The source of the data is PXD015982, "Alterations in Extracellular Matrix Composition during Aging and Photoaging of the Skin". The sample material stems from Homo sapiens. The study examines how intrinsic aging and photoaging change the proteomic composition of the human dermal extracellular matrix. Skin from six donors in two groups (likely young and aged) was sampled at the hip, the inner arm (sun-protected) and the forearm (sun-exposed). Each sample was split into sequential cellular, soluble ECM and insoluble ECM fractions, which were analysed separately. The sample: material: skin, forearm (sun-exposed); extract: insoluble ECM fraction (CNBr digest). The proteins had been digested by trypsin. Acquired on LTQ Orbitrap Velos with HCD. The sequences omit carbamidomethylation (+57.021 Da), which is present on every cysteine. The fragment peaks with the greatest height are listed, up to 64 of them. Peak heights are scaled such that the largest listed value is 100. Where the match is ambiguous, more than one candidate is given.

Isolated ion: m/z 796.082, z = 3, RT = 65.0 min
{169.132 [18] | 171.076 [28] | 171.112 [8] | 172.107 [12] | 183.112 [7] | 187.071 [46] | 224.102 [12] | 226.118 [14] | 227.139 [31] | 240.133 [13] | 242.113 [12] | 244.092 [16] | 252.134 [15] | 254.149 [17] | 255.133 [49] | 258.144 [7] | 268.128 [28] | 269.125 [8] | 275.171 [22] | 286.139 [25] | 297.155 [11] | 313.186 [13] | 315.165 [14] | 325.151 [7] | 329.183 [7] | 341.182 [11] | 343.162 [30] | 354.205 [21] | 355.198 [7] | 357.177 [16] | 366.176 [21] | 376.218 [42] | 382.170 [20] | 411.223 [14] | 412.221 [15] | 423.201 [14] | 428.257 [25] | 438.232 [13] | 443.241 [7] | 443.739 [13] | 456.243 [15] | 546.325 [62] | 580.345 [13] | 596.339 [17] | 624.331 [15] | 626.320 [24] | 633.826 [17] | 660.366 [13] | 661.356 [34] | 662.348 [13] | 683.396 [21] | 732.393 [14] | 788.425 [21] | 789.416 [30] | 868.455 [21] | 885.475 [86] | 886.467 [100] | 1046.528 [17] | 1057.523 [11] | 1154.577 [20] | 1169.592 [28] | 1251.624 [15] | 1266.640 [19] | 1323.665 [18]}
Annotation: 275.171: y3 +GAK; 376.218: y4 +T; 546.325: y6 +GL; 660.366: y7 +N; 788.425: y9 +GA; 885.475: y10 +P; 443.241: y10++; 1169.592: y13 +P[Oxidation]GN; 1266.640: y14 +P; 633.826: y14++; 1323.665: y15 +G; 187.071: b2 +GE; 286.139: b3 +V; 343.162: b4 +G; 456.243: b5 +L; 868.455: y10-NH3; 268.128: b3-H2O; 325.151: b4-H2O; 438.232: b5-H2O; 258.144: a3; 315.165: a4; 224.102: SGP-H2O internal; 226.118: PGA internal; 242.113: SGP internal; 254.149: GPV internal; 269.125: GNP internal; 329.183: GLTG internal; 341.182: SGPV internal; 355.198: PGLS internal; 382.170: PP[Oxidation]GN internal; 412.221: PGLSG internal
Candidate peptides:
#1 GEVGLPGLSGPVGPP[Oxidation]GNPGANGLTGAK (0.70)